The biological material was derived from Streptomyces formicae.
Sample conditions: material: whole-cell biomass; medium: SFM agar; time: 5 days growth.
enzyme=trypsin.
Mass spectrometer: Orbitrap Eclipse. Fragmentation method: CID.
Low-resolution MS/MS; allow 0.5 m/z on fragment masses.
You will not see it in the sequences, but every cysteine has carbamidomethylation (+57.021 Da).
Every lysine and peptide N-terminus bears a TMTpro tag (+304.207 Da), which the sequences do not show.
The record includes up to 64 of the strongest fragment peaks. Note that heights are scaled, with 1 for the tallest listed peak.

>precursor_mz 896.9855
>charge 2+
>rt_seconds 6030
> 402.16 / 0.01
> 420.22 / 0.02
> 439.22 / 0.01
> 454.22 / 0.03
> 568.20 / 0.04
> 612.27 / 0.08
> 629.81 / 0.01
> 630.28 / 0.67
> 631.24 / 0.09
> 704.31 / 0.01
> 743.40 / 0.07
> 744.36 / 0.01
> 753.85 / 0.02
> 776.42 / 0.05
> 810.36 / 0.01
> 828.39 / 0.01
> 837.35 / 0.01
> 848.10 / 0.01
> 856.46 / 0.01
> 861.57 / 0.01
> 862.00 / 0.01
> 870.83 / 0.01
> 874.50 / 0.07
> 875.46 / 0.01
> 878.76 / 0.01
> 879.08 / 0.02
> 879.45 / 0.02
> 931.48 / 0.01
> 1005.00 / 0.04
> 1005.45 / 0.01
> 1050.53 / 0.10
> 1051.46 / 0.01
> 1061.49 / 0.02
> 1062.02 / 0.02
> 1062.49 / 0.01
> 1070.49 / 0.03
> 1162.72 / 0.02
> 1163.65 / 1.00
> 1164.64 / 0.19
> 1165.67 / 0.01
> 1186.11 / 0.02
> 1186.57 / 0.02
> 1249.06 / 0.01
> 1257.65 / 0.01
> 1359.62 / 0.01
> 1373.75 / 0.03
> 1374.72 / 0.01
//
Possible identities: {"EIGFDALIPIGGEGT": 0.90}
Mods: only the fixed ones
Elemental formula: C75[13C]7H130N16[15N]2O26
Precursor mass error: -0.8 ppm
Cleavages seen: 3 of 14
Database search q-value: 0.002
Organism: Streptomyces formicae
Measured neutral mass: 1791.956 Da
Peptide ends: one end was not made by the enzyme
Residues whose order the peaks leave open: E1-L7, P9-I10, G11-T15
Ions assigned: y7 at 630.28, y8 at 743.40, b7 at 1050.53, b8 at 1163.65, b10 at 1373.75, y7-H2O at 612.27, y7 M+1 at 631.24, y8 M+1 at 744.36, b7 M+1 at 1051.46, b8 M+1 at 1164.64, b10 M+1 at 1374.72